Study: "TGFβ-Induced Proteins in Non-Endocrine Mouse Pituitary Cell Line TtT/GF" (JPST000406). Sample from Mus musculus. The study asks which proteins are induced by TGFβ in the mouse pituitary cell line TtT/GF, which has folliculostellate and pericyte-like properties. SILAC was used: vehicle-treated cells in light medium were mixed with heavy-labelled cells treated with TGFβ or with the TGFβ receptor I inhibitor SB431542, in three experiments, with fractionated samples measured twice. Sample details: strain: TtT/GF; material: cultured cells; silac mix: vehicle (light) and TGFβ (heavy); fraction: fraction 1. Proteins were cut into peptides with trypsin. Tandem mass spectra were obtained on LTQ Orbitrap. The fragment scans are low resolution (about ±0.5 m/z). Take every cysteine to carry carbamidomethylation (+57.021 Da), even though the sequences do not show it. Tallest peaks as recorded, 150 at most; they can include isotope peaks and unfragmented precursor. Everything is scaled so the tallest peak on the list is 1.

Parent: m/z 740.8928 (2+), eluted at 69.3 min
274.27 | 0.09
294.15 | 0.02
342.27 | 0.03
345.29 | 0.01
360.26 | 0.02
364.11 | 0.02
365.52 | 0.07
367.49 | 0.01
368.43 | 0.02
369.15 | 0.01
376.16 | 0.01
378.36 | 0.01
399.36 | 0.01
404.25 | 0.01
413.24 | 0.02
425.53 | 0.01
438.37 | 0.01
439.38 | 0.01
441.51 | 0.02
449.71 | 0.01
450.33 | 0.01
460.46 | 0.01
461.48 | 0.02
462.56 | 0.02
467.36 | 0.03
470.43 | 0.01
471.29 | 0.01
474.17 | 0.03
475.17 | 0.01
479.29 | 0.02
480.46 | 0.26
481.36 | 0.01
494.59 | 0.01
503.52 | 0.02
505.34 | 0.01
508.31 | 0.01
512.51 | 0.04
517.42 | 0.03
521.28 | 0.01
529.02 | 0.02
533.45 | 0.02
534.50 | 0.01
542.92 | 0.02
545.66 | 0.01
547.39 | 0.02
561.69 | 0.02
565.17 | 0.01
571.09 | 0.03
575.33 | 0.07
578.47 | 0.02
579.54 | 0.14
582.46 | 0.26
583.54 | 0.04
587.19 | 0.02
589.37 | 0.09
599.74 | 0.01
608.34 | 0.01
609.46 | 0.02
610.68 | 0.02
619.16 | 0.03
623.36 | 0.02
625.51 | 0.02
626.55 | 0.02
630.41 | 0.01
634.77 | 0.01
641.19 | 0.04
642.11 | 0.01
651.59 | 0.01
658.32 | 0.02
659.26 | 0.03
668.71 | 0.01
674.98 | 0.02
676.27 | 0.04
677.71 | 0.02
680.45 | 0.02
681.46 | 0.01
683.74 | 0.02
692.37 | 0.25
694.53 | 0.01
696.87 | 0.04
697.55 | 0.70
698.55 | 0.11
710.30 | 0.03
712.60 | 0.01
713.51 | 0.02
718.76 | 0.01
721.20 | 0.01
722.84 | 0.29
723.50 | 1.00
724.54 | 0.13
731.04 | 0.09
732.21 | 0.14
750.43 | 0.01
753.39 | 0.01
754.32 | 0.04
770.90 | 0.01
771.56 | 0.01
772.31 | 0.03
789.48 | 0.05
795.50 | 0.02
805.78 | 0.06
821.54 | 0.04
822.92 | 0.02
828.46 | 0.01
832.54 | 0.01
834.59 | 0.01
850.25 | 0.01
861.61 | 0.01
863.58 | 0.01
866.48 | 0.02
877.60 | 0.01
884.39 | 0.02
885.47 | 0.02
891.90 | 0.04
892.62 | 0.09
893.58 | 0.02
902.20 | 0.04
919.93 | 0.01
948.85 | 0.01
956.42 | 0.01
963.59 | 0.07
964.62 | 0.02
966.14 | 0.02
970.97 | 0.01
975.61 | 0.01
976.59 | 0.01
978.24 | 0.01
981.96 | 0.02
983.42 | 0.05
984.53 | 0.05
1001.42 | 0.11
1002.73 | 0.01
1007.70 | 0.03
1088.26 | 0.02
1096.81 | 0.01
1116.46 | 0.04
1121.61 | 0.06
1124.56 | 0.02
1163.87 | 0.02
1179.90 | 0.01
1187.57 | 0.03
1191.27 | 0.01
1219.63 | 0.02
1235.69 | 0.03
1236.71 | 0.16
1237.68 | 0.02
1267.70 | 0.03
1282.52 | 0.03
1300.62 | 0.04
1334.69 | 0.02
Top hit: MLDNDSILVDAIR(+6.02) (confident)
Calculated mass: 1479.7699 Da; Mass error: +0.8 ppm; Backbone bonds with an ion: 11 of 12; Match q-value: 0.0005; Protein match: CCR4-NOT transcription complex subunit 3 (Cnot3, Q8K0V4); Organism: Mus musculus; Measured neutral mass: 1479.771 Da; Residues the ladder does not order: M1-L2
Annotation: b(3)-H2O at 342.27 | y(3) at 365.52 | b(4) at 474.17 | y(4) at 480.46 | y(4)+i at 481.36 | y(5) at 579.54 | b(5) at 589.37 | b(6)-NH3 at 659.26 | b(6) at 676.27 | y(6) at 692.37 | p-H2O(2+) at 732.21 | b(7) at 789.48 | b(8)-H2O at 884.39 | b(8)-NH3 at 885.47 | y(8) at 892.62 | y(8)+i at 893.58 | b(9) at 1001.42 | y(9) at 1007.70 | y(10) at 1121.61 | b(11) at 1187.57 | y(11) at 1236.71 | y(11)+i at 1237.68 | b(12) at 1300.62